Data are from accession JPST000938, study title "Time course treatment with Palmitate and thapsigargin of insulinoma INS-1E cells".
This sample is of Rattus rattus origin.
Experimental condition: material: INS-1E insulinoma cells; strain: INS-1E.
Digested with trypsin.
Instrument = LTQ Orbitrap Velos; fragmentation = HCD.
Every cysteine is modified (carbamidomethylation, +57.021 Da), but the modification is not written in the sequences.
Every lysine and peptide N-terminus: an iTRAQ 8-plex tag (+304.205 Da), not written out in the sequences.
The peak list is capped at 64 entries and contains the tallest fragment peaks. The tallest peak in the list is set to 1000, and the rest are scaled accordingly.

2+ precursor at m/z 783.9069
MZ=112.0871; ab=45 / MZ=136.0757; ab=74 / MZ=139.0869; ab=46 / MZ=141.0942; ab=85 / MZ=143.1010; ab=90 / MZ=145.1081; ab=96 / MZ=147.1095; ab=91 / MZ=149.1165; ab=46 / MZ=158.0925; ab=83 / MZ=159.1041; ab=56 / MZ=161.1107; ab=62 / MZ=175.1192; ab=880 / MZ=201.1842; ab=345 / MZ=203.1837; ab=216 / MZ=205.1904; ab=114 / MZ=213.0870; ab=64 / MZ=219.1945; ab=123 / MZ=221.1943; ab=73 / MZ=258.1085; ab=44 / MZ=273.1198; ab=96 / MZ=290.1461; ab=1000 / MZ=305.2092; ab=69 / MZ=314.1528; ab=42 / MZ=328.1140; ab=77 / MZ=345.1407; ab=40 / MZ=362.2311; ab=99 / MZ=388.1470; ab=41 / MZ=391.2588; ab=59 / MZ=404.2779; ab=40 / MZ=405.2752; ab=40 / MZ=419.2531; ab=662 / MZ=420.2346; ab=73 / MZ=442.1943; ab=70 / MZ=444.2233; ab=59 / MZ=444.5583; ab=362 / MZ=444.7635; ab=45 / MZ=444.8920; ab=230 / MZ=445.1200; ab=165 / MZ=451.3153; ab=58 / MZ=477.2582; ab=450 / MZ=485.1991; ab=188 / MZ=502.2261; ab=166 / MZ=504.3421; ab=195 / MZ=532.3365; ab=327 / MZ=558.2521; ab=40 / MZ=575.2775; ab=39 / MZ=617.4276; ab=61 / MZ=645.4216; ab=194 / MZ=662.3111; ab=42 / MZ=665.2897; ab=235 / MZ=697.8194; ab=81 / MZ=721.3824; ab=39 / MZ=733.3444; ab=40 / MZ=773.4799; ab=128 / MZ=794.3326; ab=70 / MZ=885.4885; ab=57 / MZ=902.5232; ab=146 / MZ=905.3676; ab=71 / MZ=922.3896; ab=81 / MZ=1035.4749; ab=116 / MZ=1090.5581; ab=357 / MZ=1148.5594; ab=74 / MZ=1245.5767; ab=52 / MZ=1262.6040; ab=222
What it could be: {"GDPFLASPTSDR": "99%"}
Molecular formula: C61[13C]7H107N18[15N]O23 | Calculated mass: 1565.7992 Da | Error: +0.0 ppm | Order taken from the database: P3-F4, P8-S10
Labelled peaks: 112.09: imm(R-NH3), 158.09: y_1-NH3, 175.12: y_1, 273.12: y_2-NH3, 290.15: y_2, 305.21: tag ion, 362.23: b_1, 477.26: b_2, 558.25: y_5-NH3, 575.28: y_5, 662.31: y_6, 721.38: b_4, 733.34: y_7, 1090.56: y_10